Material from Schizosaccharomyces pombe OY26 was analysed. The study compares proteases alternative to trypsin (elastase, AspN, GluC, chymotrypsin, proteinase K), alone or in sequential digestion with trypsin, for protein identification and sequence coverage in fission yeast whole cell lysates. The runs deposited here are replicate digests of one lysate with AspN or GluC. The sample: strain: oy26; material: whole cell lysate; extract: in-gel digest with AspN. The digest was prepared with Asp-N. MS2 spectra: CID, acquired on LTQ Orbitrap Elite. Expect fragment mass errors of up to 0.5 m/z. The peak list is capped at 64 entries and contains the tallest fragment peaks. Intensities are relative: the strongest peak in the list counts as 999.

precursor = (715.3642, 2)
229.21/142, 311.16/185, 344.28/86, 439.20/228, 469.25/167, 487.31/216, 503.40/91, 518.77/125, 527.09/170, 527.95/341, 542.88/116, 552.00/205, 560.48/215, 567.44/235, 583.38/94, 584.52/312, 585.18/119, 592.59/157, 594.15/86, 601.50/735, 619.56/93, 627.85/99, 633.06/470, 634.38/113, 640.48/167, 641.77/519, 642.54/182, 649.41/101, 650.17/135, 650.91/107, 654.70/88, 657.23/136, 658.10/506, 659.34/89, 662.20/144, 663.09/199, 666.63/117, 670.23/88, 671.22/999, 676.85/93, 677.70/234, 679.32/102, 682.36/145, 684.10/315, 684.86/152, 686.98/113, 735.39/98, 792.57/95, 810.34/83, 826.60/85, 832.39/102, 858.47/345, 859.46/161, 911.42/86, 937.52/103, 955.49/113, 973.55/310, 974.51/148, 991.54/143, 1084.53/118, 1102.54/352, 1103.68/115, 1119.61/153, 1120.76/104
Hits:
1) DLVEDYKKKYE: 99%
Modifications: none | Elemental formula: C65H100N14O22 | Calculated monoisotopic mass: 1428.7137 Da | Error: +0.1 ppm | Order not fixed by the main ion series: none
Peak assignments:
601.50  y9++
641.77  b10++
658.10  y10++
1102.54  y8+
858.47  y6+
973.55  y7+
567.44  y4+
439.20  y3+ or b4-H2O+
487.31  y7++ or b8-H2O++
311.16  y2+
859.46  y6+ M+1
1119.61  b9+
991.54  b8+
229.21  b2+
1084.53  y8-H2O+
1103.68  y8+ M+1
955.49  y7-H2O+
1120.76  b9+ M+1
735.39  b6+